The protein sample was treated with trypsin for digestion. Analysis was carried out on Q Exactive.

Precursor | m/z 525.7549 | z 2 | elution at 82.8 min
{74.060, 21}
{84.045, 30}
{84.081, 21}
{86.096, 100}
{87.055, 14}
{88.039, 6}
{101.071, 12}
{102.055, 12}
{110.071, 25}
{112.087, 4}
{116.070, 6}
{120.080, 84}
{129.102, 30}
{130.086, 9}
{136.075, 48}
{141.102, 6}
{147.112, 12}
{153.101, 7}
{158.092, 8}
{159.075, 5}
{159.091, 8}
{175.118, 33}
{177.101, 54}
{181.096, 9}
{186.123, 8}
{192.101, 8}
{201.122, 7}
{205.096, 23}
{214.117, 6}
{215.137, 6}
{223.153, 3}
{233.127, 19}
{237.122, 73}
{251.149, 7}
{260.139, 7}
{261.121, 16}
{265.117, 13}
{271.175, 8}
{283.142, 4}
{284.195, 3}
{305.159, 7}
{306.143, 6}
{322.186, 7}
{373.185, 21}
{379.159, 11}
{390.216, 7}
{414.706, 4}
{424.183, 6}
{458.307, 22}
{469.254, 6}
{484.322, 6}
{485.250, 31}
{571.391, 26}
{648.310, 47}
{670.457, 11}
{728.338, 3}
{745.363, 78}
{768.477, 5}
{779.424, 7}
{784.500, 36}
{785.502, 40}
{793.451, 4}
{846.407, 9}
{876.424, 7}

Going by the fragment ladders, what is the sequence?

Neutral mass 1049.495 Da (precursor m/z 525.7549, 2+).

y series from the C-terminal end, starting value H2O + H+ (19.018):
y1 175.118: +156.100 = R
y2 322.186: +147.068 = F
y3 485.250: +163.064 = Y
y4 648.310: +163.060 = Y
y5 745.363: +97.053 = P
y6 846.407: +101.044 = T
Spacing between the final y ion and MH+: 204.10 = possibly F + G (order not shown)

The b ions, taken from the N-terminus, build up from a proton (1.007):
b2 205.096: +204.089 = possibly F + G (order not shown)
b3 306.143: +101.047 = T

The steps fix <gap 204.089>TPYYFR, where a mass stands for residues that they leave open.

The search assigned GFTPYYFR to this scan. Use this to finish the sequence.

204.089: GF, 204.090 by calculation
Peptide mass: 1049.497 Da (calculated).

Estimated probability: 0.99
What each peak is:
  120.08 F immonium
  745.36 y5
  177.10 a2
  136.08 Y immonium
  648.31 y4
  175.12 y1
  485.25 y3
  205.10 b2
  74.06 T immonium
  373.19 y5^2+
  846.41 y6
  158.09 y1-NH3
  322.19 y2
  305.16 y2-NH3
  424.18 PYY internal
  306.14 b3
  112.09 R-NH3 immonium
  414.71 y6-H2O^2+
  728.34 y5-NH3
Probably co-isolated: TYNVIGIIR (2+), giving b2 265.12, b3 379.16, y4 458.31, y5 571.39, y6 670.46, y7 784.50